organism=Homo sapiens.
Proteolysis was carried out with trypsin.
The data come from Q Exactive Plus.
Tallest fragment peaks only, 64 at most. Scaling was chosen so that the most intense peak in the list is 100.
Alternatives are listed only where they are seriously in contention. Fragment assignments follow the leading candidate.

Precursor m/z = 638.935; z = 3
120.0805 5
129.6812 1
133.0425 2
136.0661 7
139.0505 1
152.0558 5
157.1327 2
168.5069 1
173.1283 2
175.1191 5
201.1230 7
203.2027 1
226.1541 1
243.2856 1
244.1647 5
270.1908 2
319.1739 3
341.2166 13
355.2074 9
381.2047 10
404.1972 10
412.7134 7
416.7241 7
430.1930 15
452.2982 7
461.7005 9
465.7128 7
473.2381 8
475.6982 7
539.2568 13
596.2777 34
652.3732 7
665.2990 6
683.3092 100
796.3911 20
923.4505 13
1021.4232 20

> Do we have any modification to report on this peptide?
Yes, it carries phosphorylation on S3, phosphorylation on S8 and carbamidomethylation on C9.

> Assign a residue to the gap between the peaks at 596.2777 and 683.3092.
Here the gap is 87.0315, a match for serine (S) with its residue mass of 87.0320.

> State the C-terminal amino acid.
Arginine (R)

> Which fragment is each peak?
mz,ion
133.0425,immonium C(cam)
173.1283,int. IS-CO
175.1191,y1
201.1230,int. IS
270.1908,b2
319.1739,y3
452.2982,b4-H3PO4
475.6982,b9-H3PO4++
539.2568,y5
596.2777,y6
665.2990,y7-H2O
683.3092,y7
796.3911,y8
1021.4232,b10-H3PO4

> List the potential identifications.
RIS[+79.9663]IGGGS[+79.9663]C[+57.0215]AISGGYGSR, 0.99

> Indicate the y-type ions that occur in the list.
y1, y3, y5, y6, y7 and y8.